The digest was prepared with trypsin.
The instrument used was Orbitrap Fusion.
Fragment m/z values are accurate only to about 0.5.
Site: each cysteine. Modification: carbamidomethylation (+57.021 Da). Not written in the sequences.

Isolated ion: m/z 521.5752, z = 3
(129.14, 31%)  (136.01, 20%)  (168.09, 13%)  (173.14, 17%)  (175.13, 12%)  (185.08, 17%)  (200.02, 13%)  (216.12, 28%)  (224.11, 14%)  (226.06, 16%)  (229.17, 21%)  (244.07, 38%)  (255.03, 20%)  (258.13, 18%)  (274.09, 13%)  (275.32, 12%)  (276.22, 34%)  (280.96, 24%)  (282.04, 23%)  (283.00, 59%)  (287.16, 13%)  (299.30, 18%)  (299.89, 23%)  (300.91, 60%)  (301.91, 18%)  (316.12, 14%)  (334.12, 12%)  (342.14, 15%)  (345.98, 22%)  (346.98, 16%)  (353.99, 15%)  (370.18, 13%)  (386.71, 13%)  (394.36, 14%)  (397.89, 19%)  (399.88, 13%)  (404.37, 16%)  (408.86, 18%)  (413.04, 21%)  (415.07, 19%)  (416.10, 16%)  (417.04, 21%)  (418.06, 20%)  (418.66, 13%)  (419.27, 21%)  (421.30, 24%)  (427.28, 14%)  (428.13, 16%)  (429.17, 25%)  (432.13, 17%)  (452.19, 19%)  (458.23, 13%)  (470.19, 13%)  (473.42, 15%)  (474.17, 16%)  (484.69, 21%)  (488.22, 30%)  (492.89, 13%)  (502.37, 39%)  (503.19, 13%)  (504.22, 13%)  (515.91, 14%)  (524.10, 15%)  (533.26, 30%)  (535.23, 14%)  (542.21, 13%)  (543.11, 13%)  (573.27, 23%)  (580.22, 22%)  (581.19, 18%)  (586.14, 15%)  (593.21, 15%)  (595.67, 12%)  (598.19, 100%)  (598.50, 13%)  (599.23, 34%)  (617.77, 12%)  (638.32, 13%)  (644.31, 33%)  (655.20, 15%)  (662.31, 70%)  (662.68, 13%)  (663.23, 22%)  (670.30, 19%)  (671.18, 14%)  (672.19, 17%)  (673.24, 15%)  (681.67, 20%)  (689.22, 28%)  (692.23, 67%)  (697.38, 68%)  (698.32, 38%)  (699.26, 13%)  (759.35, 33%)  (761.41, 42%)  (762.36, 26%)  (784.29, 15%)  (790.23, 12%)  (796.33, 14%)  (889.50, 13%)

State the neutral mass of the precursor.
The expression (m/z − 1.00728) × 3 evaluates to 1561.704 Da.

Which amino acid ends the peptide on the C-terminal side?
It is arginine (R).

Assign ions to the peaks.
175.13 -> y1, 419.27 -> y3, 533.26 -> y4, 662.31 -> y5, 761.41 -> y6, 502.37 -> y8++, 244.07 -> b2, 689.22 -> b6, 644.31 -> y5-H2O, 226.06 -> b2-H2O, 542.21 -> b5-H2O, 216.12 -> a2, 762.36 -> y6 iso1

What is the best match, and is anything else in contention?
{"NETTNELVENM[+15.9949]PR": 0.99}

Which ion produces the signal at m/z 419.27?
The ion y3 gives the peak at m/z 419.27; it corresponds to the last 3 residues (MPR), charge 1+.

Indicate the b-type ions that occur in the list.
b2 and b6.